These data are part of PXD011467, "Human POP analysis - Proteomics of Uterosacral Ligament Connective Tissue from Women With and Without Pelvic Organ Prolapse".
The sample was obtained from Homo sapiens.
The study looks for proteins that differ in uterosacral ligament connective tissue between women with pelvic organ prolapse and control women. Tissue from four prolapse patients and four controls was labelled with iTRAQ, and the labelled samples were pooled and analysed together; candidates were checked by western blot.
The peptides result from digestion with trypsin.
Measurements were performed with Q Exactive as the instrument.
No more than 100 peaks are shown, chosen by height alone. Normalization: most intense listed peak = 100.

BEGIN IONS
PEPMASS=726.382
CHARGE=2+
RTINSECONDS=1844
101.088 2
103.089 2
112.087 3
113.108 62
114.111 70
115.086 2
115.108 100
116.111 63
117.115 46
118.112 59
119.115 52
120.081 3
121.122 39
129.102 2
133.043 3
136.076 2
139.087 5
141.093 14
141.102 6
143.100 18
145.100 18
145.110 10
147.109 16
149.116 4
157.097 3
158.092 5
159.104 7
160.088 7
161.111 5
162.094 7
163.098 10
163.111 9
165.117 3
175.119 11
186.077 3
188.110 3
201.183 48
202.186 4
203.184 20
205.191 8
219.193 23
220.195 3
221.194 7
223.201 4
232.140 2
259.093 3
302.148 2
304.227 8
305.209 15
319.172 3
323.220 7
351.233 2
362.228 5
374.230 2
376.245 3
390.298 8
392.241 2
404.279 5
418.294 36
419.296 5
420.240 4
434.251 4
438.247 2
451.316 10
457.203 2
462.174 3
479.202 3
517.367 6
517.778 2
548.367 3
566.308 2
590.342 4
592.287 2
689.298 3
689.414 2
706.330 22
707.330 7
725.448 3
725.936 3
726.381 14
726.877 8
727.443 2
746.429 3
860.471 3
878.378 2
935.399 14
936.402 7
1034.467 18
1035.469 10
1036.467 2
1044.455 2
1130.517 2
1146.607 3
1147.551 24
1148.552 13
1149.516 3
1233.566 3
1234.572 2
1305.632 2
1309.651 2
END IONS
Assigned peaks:
y1 +R	175.119
y2 +G	232.140
y3 +S	319.172
y4 +C[Carbamidomethyl]	479.202
y5 +L	592.287
y6 +N	706.330
y8 +GD	878.378
y9 +G	935.399
y10 +V	1034.467
b1 +[iTRAQ8plex]-L	418.294
b2 +V	517.367
b5 +GGD	746.429
b6 +N	860.471
y1-17	158.092
y3-17	302.148
y4-17	462.174
y6-17	689.298
a1	390.298
precursor^2	726.381
immonium R-17	112.087
immonium C(cam)	133.043
reporter	113.108
reporter	114.111
reporter	115.108
reporter	116.111
reporter	117.115
reporter	118.112
reporter	119.115
reporter	121.122
b1+i	419.296
y6+i	707.330
precursor^2+i	726.877
y9+i	936.402
y10+i	1035.469
y10+2i	1036.467
Peptide: [iTRAQ8plex]-LVGGDNLC[Carbamidomethyl]SGR
P(correct): 99%
Modifications: an iTRAQ 8-plex tag on the N-terminus and carbamidomethylation on C8
Molecular formula: C52[13C]7H102N19[15N]O20S
Calculated monoisotopic mass: 1450.7505 Da
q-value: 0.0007
Organism: Homo sapiens